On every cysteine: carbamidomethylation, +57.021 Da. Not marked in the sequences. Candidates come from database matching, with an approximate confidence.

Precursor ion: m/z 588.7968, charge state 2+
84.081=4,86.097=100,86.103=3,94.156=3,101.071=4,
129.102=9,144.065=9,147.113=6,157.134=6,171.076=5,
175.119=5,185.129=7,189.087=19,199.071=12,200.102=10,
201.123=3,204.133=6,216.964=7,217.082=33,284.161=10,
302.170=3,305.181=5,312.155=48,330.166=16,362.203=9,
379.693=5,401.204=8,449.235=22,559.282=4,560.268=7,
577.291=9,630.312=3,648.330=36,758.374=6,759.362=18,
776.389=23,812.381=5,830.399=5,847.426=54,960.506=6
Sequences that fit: {"DTIAQAQSGTGK": "99%"}
PTMs: none
Calculated monoisotopic mass: 1175.5782 Da
Precursor mass error: +0.7 ppm
Bonds covered: 10 of 11
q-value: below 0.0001
Protein: RNA helicase (QR46_3743, A0A132NQ69)
Position in protein: 59-70
Neutral mass: 1175.579 Da
Assignments: 84.081 imm(K-NH3); 86.097 imm(L/I); 101.071 imm(Q); 129.102 y1-H2O; 147.113 y1; 157.134 IA-CO internal; 185.129 IA internal; 189.087 a2; 199.071 b2-H2O; 200.102 AQ internal; 204.133 y2; 217.082 b2; 302.170 a3; 305.181 y3; 312.155 b3-H2O; 330.166 b3; 362.203 y4; 379.693 y8-H2O++; 401.204 b4; 449.235 y5; 559.282 y6-H2O; 560.268 y6-NH3; 577.291 y6; 648.330 y7; 758.374 y8-H2O; 759.362 y8-NH3; 776.389 y8; 830.399 y9-NH3; 847.426 y9; 960.506 y10

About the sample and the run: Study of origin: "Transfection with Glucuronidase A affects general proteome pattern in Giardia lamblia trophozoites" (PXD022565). Species: Giardia duodenalis assemblage B. Conditions of this sample: strain: WBC6; material: trophozoites; genotype: wild type (untransfected); medium: modified TYI-S-33. Protease for the digest: trypsin. Spectra were recorded on Q Exactive HF using HCD fragmentation.